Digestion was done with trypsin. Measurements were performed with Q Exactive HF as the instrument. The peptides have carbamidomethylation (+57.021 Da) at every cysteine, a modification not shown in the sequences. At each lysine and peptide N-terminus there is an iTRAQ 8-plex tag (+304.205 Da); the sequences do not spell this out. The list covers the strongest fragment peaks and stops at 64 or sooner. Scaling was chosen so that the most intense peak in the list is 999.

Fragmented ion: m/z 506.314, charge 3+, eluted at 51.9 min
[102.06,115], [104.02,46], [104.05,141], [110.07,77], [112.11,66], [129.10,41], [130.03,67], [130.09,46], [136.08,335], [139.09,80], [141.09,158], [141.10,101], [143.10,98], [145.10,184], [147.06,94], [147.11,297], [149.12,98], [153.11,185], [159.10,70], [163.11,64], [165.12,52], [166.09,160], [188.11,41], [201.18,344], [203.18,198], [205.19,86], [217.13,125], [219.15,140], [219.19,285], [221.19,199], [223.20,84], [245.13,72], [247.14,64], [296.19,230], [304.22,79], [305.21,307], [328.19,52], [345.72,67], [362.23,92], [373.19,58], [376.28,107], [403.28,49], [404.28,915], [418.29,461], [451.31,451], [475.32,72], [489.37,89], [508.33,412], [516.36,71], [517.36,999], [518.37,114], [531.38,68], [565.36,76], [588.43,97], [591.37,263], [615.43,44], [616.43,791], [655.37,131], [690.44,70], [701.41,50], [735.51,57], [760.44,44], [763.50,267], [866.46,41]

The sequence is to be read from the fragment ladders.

The precursor m/z of 506.314 at charge 3+ translates to a neutral mass of 1515.920 Da.

y series, C-terminal end first, starting from the mass of water plus a proton (19.018):
y1 451.31: +432.29 = K(+304.21)
y2 508.33: +57.02 = G
y3 655.37: +147.04 = M(+15.99)
From the final y ion to the full peptide (MH+): 861.56 = an unassigned stretch

b ladder, read from the N-terminal end, beginning with a proton (1.007):
b1 404.28: +403.27 = V with the terminal +304.21
b2 517.36: +113.08 = L/I
b3 616.43: +99.07 = V
b4 763.50: +147.07 = F

The complement of y 655.37 lies 99.06 from b 763.50: V

So the match is VLVFVM[+15.9949]GK, and its mass works out to 1515.931 Da. The steps do not tell L from I, so the letters chosen there are not shown by the ladders.

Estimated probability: 0.99
Ions assigned: 517.36 = b2, 404.28 = b1, 616.43 = b3, 451.31 = y1, 508.33 = y2, 305.21 = intact tag, 763.50 = b4, 591.37 = y3-64, 296.19 = y3-64^2, 104.05 = Imm-M, 219.15 = VF-28 internal, 655.37 = y3, 376.28 = a1, 588.43 = a3, 489.37 = a2, 690.44 = y4-64, 247.14 = VF internal, 328.19 = y3^2